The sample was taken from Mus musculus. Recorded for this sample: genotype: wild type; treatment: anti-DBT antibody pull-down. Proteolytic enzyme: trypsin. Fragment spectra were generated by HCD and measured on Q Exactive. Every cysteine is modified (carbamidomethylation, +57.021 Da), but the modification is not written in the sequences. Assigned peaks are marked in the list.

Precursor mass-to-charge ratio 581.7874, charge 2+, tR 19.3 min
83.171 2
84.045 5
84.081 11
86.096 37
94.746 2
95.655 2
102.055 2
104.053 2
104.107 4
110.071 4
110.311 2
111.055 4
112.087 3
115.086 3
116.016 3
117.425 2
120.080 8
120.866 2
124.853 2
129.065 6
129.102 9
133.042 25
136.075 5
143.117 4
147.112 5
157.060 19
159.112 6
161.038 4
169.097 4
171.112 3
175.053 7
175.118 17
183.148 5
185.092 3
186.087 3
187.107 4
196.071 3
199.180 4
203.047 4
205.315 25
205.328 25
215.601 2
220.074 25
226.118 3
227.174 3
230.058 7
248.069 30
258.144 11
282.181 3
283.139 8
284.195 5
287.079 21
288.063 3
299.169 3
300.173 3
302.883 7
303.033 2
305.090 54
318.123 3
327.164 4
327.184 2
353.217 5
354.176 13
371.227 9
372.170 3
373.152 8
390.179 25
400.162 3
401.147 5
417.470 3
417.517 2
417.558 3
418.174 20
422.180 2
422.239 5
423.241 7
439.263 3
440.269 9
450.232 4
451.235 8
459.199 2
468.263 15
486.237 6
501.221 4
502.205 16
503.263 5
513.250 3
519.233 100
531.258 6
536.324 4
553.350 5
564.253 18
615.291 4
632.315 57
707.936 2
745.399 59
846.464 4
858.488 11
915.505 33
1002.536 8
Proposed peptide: no confident match